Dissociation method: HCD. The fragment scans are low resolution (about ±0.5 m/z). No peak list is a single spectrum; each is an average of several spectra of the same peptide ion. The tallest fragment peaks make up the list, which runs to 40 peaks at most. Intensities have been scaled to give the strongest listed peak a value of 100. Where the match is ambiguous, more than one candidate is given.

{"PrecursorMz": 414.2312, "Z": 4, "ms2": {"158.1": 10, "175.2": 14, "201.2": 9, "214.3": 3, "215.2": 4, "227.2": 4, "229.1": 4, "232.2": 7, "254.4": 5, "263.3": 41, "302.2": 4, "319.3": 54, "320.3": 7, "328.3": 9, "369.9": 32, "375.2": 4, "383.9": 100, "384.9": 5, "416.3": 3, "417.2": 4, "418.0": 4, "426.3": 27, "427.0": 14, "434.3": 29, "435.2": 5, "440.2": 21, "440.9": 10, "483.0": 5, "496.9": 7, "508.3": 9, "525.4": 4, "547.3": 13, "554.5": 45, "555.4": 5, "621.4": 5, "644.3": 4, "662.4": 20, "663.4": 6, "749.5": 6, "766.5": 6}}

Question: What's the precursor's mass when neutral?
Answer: 1652.896 Da, from (m/z − 1.00728) × 4.

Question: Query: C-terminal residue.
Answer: Arginine [R].

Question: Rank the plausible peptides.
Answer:
  RRPDLQILDLDSGR [confident]

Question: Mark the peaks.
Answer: 383.9 = b6²⁺, 319.3 = y3, 554.5 = b9²⁺, 263.3 = b4²⁺, 369.9 = b9³⁺, 434.3 = y4, 440.2 = b7²⁺, 662.4 = y6, 175.2 = y1, 547.3 = y5, 158.1 = y1-NH3, 508.3 = b4-NH3, 496.9 = b8²⁺, 232.2 = y2, 766.5 = b6, 663.4 = y6 13C, 435.2 = y4 13C, 621.4 = b5-NH3, 215.2 = y2-NH3, 417.2 = y4-NH3, 644.3 = y6-H2O, 525.4 = b4, 302.2 = y3-NH3, 416.3 = y4-H2O

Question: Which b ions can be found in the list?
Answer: b4, b6, b7, b8 and b9.